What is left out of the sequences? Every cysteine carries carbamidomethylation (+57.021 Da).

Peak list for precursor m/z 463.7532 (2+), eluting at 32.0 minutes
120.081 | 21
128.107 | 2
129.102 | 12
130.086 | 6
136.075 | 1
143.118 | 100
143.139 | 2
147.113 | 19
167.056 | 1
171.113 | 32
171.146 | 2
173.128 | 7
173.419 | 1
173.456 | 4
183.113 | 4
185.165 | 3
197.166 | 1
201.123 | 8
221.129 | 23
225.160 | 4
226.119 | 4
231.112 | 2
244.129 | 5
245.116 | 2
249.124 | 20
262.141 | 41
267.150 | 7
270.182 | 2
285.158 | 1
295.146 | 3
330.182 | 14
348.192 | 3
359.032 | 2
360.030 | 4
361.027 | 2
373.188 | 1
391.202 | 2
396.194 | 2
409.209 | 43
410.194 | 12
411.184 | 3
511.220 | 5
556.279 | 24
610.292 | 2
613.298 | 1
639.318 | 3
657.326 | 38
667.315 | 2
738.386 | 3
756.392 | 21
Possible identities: {"GLVTFFDK": "near certain"}
Modified residues: none
Theoretical neutral mass: 925.4909 Da
Precursor mass error: +1.0 ppm
Matched intensity: 89%
Bond coverage: 6 of 7
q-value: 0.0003
Protein match: Putative dipeptidase (pepD2, D5RFX7)
Order not fixed by the main ion series: G1-L2
Explained peaks:
m/z 147.113: y1
m/z 262.141: y2
m/z 409.209: y3
m/z 556.279: y4
m/z 657.326: y5
m/z 756.392: y6
m/z 171.113: b2
m/z 270.182: b3
m/z 129.102: y1-H2O
m/z 130.086: y1-NH3
m/z 244.129: y2-H2O
m/z 245.116: y2-NH3
m/z 391.202: y3-H2O
m/z 639.318: y5-H2O
m/z 738.386: y6-H2O
m/z 143.118: a2
m/z 173.128: internal VT-CO
m/z 183.113: internal VT-H2O
m/z 201.123: internal VT
m/z 221.129: internal TF-CO
m/z 231.112: internal TF-H2O
m/z 249.124: internal TF
m/z 267.150: internal FF-CO
m/z 295.146: internal FF
m/z 330.182: internal VTF-H2O
m/z 348.192: internal VTF
m/z 396.194: internal TFF
m/z 511.220: internal TFFD
m/z 120.081: immonium F

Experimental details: The sample was prepared from Fusobacterium nucleatum subsp. nucleatum ATCC 23726. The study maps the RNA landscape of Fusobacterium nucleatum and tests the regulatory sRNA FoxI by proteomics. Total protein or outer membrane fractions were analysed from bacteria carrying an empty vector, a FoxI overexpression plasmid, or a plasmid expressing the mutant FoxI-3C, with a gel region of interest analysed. Proteins alkylated, acetone precipitated and trypsin digested; peptides desalted and analysed by nano LC-MS/MS on an Orbitrap Fusion with PicoView ion source. Recorded for this sample: strain: ATCC 23726. The sample was digested using trypsin. The fragmentation method was HCD, and the measurements were made on Orbitrap Fusion.